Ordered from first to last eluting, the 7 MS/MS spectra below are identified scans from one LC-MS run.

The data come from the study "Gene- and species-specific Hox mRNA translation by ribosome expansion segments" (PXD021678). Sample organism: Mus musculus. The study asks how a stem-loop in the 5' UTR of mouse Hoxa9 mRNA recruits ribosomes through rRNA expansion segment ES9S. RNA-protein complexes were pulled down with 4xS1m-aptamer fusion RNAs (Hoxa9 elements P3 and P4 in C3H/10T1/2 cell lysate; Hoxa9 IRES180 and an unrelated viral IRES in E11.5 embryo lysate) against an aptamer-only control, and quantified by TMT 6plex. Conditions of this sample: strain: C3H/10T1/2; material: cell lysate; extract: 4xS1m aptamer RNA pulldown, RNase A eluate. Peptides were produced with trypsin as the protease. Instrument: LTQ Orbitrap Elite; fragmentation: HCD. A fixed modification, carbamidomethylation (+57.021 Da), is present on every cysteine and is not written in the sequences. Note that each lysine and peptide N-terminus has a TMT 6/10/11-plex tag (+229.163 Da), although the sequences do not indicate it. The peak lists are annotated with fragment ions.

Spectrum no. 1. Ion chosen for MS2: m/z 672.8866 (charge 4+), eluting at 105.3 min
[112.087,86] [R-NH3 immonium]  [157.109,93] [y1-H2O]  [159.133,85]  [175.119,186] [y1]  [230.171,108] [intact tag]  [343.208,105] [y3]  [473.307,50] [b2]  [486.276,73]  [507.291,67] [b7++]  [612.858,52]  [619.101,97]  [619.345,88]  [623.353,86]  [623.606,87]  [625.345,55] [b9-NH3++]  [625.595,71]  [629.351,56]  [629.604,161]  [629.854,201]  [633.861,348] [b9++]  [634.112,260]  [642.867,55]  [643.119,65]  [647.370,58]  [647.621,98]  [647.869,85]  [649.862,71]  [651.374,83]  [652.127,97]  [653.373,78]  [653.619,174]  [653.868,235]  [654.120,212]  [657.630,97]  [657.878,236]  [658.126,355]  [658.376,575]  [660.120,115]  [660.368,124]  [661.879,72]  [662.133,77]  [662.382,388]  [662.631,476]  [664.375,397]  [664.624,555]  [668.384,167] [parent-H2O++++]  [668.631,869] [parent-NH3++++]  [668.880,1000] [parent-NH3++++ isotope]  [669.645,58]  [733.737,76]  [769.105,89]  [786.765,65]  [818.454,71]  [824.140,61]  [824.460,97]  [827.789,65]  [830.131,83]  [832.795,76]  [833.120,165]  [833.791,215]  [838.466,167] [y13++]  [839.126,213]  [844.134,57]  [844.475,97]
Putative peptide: SRPETGRPRPKGPEGERPAR (prob. 0.90)
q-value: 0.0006

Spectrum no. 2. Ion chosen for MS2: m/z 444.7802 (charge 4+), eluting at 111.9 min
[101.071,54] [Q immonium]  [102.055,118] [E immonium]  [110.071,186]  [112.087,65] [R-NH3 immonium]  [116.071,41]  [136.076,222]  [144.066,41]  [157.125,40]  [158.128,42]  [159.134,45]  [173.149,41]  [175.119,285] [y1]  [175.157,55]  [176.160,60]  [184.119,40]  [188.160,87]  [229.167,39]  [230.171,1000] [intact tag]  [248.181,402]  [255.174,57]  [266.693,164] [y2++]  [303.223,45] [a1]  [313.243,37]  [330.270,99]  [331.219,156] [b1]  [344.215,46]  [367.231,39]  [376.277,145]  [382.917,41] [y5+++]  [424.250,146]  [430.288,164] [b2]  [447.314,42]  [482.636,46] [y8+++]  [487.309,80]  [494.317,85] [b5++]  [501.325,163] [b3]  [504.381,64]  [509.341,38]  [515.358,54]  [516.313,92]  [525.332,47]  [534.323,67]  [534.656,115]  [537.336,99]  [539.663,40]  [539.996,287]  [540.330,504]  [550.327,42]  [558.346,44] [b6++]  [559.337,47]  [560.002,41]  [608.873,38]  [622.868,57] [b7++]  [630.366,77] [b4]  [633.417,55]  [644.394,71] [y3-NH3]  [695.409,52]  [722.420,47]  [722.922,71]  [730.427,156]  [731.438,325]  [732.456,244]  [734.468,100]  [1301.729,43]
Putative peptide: TVAEKQEKR (prob. 0.99)
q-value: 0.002

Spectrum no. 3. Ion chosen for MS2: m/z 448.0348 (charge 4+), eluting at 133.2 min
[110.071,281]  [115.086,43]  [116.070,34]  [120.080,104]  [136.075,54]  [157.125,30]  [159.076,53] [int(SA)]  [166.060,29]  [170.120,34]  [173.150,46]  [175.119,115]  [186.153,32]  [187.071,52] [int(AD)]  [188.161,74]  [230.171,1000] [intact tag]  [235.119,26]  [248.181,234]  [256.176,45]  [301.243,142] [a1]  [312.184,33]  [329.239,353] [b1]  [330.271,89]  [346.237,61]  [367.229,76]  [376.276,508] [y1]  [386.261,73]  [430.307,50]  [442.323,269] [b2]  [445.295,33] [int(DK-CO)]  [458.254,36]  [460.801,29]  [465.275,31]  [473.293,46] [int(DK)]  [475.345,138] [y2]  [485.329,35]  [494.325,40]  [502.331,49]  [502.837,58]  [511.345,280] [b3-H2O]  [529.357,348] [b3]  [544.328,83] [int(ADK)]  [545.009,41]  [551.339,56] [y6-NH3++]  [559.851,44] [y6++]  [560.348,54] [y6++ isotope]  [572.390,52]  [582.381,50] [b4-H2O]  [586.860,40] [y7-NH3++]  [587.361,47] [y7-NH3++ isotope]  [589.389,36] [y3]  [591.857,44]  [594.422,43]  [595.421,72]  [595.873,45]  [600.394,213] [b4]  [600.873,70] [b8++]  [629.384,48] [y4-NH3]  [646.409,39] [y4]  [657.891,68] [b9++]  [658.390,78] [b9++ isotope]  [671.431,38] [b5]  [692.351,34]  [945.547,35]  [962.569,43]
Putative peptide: VLSAADKGNVK (prob. 0.99)
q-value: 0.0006

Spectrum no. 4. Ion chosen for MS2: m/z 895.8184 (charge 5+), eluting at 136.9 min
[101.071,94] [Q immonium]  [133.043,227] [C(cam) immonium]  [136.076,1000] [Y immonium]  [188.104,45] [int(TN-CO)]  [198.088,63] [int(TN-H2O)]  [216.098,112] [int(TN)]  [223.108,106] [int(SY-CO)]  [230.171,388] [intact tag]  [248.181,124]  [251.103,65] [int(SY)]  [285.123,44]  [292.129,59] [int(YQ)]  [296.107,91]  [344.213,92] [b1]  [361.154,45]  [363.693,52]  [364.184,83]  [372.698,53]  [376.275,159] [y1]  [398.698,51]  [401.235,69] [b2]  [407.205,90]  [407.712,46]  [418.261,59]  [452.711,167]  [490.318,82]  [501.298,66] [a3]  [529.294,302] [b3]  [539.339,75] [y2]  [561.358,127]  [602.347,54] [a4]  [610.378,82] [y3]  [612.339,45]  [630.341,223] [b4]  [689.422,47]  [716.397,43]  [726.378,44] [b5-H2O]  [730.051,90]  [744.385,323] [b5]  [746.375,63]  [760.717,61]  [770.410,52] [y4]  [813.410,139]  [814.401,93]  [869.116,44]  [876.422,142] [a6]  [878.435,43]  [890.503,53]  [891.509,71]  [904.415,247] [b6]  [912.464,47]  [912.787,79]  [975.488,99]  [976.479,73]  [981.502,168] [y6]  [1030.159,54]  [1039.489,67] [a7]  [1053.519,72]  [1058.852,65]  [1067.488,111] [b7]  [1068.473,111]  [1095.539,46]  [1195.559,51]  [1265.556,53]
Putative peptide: NGQTNCYQSYSTM(+15.99)SITDCRETGSSKYPNCAYK (prob. 0.90)
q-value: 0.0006

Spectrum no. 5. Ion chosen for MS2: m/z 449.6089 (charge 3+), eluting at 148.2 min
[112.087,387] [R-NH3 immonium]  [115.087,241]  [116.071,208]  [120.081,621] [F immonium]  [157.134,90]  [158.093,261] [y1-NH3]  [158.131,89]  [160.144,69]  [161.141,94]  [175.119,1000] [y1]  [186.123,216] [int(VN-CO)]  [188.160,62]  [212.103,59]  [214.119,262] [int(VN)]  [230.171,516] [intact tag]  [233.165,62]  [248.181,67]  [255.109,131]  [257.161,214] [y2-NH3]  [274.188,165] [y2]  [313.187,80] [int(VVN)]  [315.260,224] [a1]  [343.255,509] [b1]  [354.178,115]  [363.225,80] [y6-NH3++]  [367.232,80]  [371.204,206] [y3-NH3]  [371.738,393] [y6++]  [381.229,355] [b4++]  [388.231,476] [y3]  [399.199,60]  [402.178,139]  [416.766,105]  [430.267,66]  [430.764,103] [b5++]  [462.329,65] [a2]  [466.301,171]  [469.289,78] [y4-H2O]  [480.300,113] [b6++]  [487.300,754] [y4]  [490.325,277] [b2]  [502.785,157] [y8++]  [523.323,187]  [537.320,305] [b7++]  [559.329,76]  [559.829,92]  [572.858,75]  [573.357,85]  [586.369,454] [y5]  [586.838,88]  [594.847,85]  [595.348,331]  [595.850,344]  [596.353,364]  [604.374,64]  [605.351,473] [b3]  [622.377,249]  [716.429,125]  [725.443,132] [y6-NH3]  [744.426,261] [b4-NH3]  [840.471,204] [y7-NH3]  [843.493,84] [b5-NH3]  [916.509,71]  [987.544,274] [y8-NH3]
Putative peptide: LFDRVVNVR (prob. 0.99)
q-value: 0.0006

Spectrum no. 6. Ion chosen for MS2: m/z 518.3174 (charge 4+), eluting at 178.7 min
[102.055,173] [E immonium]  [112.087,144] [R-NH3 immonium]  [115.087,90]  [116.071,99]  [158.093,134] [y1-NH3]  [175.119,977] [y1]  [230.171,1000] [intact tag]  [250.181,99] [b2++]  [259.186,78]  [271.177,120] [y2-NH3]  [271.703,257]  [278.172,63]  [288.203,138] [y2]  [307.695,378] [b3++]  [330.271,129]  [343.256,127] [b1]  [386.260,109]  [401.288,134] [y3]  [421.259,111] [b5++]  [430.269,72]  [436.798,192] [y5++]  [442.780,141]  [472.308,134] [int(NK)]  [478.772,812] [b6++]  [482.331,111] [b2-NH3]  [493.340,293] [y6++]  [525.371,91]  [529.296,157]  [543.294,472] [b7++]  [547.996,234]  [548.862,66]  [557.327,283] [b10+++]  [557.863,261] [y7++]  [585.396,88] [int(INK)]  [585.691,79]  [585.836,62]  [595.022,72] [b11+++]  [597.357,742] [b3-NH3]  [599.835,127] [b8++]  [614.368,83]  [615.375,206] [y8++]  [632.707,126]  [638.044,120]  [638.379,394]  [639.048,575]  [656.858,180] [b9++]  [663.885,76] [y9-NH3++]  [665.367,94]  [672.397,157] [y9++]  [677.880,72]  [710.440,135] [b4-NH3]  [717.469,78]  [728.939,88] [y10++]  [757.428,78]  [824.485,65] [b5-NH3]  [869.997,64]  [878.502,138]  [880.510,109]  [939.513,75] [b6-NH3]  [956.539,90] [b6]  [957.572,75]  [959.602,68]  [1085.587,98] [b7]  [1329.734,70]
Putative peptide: IRDLNDEINKLLR (prob. 0.99)
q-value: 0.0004

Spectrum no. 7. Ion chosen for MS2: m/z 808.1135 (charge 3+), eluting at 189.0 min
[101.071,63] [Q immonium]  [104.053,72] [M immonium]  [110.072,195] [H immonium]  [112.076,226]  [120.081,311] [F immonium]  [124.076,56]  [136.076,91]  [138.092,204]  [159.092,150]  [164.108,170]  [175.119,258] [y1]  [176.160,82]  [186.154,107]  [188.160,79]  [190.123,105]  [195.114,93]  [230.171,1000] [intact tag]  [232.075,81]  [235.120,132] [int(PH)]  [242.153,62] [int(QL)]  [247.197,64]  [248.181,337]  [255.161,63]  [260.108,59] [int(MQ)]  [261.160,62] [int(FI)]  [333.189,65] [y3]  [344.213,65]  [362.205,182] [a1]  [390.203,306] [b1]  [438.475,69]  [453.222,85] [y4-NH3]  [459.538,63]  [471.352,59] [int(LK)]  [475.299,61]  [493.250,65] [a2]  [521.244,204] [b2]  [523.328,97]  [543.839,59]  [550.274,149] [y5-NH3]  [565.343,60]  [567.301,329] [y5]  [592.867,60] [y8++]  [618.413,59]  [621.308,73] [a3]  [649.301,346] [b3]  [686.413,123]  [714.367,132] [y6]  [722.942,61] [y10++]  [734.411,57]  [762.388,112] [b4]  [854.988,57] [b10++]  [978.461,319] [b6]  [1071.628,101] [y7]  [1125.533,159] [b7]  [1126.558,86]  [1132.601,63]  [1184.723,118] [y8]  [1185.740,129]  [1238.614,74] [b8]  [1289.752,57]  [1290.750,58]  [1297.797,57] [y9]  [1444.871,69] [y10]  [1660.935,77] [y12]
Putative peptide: CMQLTDFILKFPHSAR (prob. 0.99)
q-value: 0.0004